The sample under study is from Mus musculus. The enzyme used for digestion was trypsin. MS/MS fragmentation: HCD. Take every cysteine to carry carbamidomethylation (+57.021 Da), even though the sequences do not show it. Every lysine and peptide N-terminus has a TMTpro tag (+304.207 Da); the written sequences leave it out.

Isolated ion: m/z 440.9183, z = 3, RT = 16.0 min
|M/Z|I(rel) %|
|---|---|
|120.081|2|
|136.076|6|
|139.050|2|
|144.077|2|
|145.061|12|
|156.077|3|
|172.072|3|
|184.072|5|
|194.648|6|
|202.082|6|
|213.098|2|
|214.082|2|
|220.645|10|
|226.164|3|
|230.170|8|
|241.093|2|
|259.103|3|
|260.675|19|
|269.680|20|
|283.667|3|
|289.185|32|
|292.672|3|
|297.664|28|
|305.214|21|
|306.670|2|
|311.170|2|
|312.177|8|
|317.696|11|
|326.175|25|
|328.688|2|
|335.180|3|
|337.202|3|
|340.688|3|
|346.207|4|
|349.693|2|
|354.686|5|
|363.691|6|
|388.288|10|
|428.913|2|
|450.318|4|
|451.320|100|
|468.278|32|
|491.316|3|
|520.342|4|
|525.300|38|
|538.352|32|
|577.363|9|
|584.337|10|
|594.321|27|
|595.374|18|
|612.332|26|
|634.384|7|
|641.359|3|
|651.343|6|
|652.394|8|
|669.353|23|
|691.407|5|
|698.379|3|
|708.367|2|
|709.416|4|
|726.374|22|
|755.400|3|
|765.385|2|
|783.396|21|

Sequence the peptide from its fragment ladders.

Precursor: m/z 440.9183; charge: 3+; neutral mass: 1319.733 Da.

Here is the y series, read from the C-terminus and starting from water plus a proton (19.018):
y1 451.320: +432.302 = K(+304.21)
y2 538.352: +87.032 = S
y3 595.374: +57.022 = G
y4 652.394: +57.020 = G
y5 709.416: +57.022 = G
From the end of the y ladder to the whole peptide (MH+): 611.32 = a gap that could be C(+57.02) + F, after taking off the terminal +304.21

Take a proton (1.007) as the start and read the b series from the N-terminus:
b1 468.278: +467.271 = Y with the terminal +304.21
b2 525.300: +57.022 = G
b3 612.332: +87.032 = S
b4 669.353: +57.021 = G
b5 726.374: +57.021 = G
b6 783.396: +57.022 = G
Going from the last b ion to the whole peptide (MH+ minus water): 519.33 = a gap that could be K(+304.21) + S

We match the spectrum to YGSGGGSK, calculated mass 1319.733 Da.

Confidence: near certain
Fragment annotation: 136.076 (imm Y) | 145.061 (internal GS) | 172.072 (internal GGG) | 184.072 (internal GSG-18) | 202.082 (internal GSG) | 226.164 (y1(2+)) | 259.103 (internal GSGG) | 260.675 (y2-18(2+)) | 269.680 (y2(2+)) | 289.185 (y3-18(2+)) | 305.214 (cleaved tag) | 317.696 (y4-18(2+)) | 346.207 (y5-18(2+)) | 451.320 (y1) | 468.278 (b1) | 520.342 (y2-18) | 525.300 (b2) | 538.352 (y2) | 577.363 (y3-18) | 584.337 (a3) | 594.321 (b3-18) | 595.374 (y3) | 612.332 (b3) | 634.384 (y4-18) | 641.359 (a4) | 651.343 (b4-18) | 652.394 (y4) | 669.353 (b4) | 691.407 (y5-18) | 698.379 (a5) | 708.367 (b5-18) | 709.416 (y5) | 726.374 (b5) | 755.400 (a6) | 765.385 (b6-18) | 783.396 (b6)